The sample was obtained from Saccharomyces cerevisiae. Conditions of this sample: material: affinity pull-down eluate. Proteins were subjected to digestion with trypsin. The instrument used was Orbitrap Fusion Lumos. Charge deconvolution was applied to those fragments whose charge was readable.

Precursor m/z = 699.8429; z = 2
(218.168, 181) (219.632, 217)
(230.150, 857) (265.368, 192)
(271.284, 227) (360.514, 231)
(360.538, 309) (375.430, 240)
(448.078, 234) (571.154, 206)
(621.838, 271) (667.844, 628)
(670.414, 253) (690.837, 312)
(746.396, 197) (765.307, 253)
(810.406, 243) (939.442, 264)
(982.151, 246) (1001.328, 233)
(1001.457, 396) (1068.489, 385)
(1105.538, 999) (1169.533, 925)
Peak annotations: 810.406 [y7]; 939.442 [y8]; 1068.489 [y9]; 1169.533 [y10]; 230.150 [b2]; 1105.538 [b10]; 667.844 [precursor-CH4SO++]; 690.837 [precursor-H2O++]
Call: TKTEELQTSSM[Oxidation]K
Confidence: probable
Modified residues: oxidation on M11
Bond coverage: 5 of 11
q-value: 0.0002
Protein's organism: Saccharomyces cerevisiae
Precursor neutral mass: 1397.671 Da
Order not fixed by the main ion series: T1-K2, L6-S10, M11-K12